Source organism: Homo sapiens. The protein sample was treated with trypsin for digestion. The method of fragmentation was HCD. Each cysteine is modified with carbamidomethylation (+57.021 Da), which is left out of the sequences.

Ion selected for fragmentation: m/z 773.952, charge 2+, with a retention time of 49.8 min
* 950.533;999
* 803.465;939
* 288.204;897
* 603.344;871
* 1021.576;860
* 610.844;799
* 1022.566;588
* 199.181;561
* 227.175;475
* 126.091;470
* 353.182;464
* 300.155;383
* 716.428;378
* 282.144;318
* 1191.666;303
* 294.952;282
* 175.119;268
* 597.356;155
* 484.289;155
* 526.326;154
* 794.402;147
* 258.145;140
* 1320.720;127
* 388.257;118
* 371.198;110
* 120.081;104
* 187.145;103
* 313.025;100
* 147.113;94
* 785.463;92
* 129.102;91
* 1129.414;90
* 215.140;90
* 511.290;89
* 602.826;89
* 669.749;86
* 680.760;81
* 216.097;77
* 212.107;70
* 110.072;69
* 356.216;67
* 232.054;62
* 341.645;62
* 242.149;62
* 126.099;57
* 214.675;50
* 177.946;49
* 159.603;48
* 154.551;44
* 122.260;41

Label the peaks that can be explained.
120.08 (F immonium), 126.09 (K(ac)-NH3 immonium), 129.10 (y1-H2O), 147.11 (y1), 199.18 (a2), 216.10 (int SQ), 227.18 (b2), 242.15 (int K(+42.01)A), 258.15 (y2-NH3), 282.14 (int EK(+42.01)-H2O), 300.16 (int EK(+42.01)), 356.22 (b3), 388.26 (y3), 511.29 (y9^2+), 526.33 (b4), 597.36 (b5), 603.34 (y5), 716.43 (y6), 785.46 (y7-H2O), 803.47 (y7), 950.53 (y8), 1021.58 (y9), 1191.67 (y10), 1320.72 (y11)

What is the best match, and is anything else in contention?
LLEK(+42.01)AFSISQLQK
Chance of being right: 99%
Also possible: none in contention

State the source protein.
Cytochrome P450 7B1 (CYP7B1, O75881), residues 118 to 130.

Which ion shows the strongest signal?
That peak, m/z 950.533, is y8: the last 8 residues (FSISQLQK), charge 1+.

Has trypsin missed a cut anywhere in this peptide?
None present.